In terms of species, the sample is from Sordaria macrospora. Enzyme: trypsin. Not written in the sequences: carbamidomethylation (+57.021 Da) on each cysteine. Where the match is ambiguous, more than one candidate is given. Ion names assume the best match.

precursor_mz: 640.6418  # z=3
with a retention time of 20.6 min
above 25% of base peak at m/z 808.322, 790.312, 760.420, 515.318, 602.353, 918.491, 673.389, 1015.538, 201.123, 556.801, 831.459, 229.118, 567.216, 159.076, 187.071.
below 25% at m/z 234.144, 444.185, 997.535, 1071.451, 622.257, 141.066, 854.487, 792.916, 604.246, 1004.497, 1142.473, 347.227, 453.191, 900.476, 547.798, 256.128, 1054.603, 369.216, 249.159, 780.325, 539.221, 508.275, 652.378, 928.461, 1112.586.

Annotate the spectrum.
159.076 [a2], 187.071 [b2], 201.123 [y4-NH3^2+], 234.144 [y2], 249.159 [y5-H2O^2+], 256.128 [int(PSA)], 347.227 [y3], 369.216 [int(SPAL)], 444.185 [b10-H2O^2+], 453.191 [b10^2+], 508.275 [y11^2+], 515.318 [y5], 539.221 [a6], 547.798 [y12-H2O^2+], 556.801 [y12^2+], 567.216 [b6], 602.353 [y6], 673.389 [y7], 760.420 [y8], 780.325 [a9], 790.312 [b9-H2O], 808.322 [b9], 831.459 [y9], 900.476 [y10-H2O], 918.491 [y10], 997.535 [y11-H2O], 1015.538 [y11], 1071.451 [b12-H2O], 1112.586 [y12]

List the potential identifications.
ADAGDHPGSPPSASASPALSK
Conf.: very strong

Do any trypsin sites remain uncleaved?
No site was missed.

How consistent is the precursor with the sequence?
The theoretical m/z is 640.6413, which gives an error of +0.8 ppm.